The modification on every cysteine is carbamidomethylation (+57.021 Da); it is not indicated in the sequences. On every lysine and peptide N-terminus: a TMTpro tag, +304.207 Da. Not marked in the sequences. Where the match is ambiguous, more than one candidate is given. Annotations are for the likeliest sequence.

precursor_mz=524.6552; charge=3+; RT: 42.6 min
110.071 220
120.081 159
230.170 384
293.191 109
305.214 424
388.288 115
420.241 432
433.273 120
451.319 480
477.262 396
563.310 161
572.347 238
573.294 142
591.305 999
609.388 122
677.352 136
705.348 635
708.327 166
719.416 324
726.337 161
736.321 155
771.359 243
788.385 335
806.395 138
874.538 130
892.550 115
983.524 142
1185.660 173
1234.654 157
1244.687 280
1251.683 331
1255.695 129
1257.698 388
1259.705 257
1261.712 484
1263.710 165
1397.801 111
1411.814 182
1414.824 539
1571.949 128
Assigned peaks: 451.319 is y1 +K, 609.388 is y3 +SA, 572.347 is b2-NH3, 719.416 is b3-NH3, 1571.949 is prec, 120.081 is Imm-F, 305.214 is intact tag
Proposed peptide: RQFVQSAK
Probability correct: 75%
Also possible: QRFVQSAK [15%]
Neutral mass: 1570.944 Da

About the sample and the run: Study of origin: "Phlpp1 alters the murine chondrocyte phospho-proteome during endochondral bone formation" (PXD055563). Origin (species): Mus musculus. Recorded for this sample: material: chondrocytes; extract: total protein (unenriched); fraction: 01. enzyme=trypsin. The peptides were measured on Orbitrap Fusion Lumos.